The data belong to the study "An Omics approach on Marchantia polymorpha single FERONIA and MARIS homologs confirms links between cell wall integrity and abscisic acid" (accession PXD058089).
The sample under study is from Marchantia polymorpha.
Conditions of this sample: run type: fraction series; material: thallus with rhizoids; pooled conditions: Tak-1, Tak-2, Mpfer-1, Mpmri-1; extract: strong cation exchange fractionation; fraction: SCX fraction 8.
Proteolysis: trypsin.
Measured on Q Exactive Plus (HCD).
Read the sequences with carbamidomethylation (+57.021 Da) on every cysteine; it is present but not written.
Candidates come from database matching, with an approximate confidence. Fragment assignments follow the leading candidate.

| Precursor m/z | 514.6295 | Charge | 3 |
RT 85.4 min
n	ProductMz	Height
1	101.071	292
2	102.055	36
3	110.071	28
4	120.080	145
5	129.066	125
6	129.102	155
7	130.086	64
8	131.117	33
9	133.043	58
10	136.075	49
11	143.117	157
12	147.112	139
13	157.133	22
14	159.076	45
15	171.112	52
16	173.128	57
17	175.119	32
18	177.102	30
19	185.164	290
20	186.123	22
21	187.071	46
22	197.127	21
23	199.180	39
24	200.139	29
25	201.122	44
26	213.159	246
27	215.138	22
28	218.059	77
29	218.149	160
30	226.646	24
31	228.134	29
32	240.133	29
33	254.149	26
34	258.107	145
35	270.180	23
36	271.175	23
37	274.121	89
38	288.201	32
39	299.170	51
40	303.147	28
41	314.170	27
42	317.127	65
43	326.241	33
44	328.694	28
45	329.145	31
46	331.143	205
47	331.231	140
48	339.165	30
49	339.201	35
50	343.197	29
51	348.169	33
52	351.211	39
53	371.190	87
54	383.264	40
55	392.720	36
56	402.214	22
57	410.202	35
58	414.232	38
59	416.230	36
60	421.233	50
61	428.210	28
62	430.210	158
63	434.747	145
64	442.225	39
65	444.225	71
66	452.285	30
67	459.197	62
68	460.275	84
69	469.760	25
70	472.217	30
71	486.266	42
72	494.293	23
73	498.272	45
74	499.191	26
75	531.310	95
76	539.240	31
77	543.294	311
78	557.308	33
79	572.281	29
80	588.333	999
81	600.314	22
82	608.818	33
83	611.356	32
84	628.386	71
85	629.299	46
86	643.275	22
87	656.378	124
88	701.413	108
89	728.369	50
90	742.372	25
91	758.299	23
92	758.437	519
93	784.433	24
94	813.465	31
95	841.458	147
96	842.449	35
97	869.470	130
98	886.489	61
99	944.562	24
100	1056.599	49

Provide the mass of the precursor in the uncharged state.
It is 1540.867 Da, since (m/z − 1.00728) × 3 gives that value.

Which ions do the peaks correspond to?
y(1) +K 147.11, y(2) +A 218.15, y(3) +I 331.23, y(4) +E 460.28, y(5) +A 531.31, y(6) +G 588.33, y(7) +L 701.41, y(7)^2+ 351.21, y(8) +G 758.44, y(9) +Q 886.49, y(11) +GL 1056.60, y(12)^2+ +C 608.82, b(2) +VL 213.16, b(3) +I 326.24, b(4) +C 486.27, b(5) +G 543.29, b(6) +L 656.38, b(7) +Q 784.43, b(8) +G 841.46, y(1)-H2O 129.10, y(1)-NH3 130.09, y(2)-H2O 200.14, y(2)-NH3 201.12, y(9)-NH3 869.47, y(9)-H2O^2+ 434.75, a(2) 185.16, a(6) 628.39, a(8) 813.47, int(GA) 129.07, int(GL-CO) 143.12, int(GL) 171.11, int(CG) 218.06, int(GLG) 228.13, int(GAE) 258.11, int(IC) 274.12, int(GLQ) 299.17, int(AEI) 314.17, int(ICG) 331.14, int(LGAE) 371.19, int(LICG) 444.23, int(CGLQ) 459.20, immonium Q 101.07, immonium E 102.06, immonium C(cam) 133.04

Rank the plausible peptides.
VLICGLQGLGAEIAK (99%)

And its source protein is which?
E1 ubiquitin-activating enzyme (AXG93_421s1070, A0A176VKI0), residues 74 to 88.

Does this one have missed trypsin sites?
Zero missed sites.

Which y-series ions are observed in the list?
y1, y2, y3, y4, y5, y6, y7, y8, y9, y11 and y12.

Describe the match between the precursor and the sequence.
Calc. m/z 514.6288, error +1.3 ppm.